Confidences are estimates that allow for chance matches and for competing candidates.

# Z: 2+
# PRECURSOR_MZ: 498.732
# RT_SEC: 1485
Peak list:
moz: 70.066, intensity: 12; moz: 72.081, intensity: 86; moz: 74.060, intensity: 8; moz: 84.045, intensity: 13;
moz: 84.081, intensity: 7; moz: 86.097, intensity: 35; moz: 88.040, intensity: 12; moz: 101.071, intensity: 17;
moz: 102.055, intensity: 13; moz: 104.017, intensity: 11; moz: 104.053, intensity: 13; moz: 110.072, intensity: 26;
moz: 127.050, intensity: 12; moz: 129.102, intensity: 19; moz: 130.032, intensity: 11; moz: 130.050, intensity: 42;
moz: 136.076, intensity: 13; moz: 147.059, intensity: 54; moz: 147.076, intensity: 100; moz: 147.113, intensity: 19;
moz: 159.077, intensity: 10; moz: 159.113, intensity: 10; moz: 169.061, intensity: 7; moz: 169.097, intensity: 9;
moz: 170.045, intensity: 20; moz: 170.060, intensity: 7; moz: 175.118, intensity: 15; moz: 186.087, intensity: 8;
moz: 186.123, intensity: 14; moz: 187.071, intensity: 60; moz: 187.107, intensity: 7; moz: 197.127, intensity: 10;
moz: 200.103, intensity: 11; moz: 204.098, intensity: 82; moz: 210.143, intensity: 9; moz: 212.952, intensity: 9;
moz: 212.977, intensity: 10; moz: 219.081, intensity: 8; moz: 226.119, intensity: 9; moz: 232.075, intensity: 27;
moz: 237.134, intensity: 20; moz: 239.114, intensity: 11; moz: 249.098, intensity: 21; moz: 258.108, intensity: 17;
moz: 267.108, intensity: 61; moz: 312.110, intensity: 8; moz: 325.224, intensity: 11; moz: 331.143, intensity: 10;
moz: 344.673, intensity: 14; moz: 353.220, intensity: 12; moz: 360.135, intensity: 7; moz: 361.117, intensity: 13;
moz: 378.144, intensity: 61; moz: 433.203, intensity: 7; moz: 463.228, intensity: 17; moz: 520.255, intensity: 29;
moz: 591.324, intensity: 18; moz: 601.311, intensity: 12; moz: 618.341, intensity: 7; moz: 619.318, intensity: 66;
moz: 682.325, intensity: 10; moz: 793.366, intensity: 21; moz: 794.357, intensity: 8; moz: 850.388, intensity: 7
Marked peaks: y1 +Q 147.076, y2 +G 204.098, y3 +C[Propionamide] 378.144, b2 +HE 267.108, b4 +PV 463.228, b5 +G 520.255, b6 +V 619.318, b7 +C[Propionamide] 793.366, b8 +G 850.388, y1-17 130.050, y2-18 186.087, y2-17 187.071, y3-18 360.135, y3-17 361.117, b2-18 249.098, b6-18 601.311, a2 239.114, a6 591.324, int(PV) 197.127, int(C[Propionamide]G) 232.075, int(GVC[Propionamide]) 331.143, int(PVGV) 353.220, imm(P) 70.066, imm(V) 72.081, imm(E-18) 84.045, imm(Q) 101.071, imm(E) 102.055, imm(H) 110.072
Top hit: HEPVGVC[Propionamide]GQ
Conf.: 99%
Molecular formula: C41H65N13O14S
Explained intensity: 65%
Bond coverage: 6 of 8
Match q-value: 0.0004
Neutral mass: 995.449 Da

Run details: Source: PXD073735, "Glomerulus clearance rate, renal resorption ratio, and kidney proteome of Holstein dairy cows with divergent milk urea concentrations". The sample material stems from Bos taurus. Protease used: trypsin. The peptides were measured on Q Exactive HF.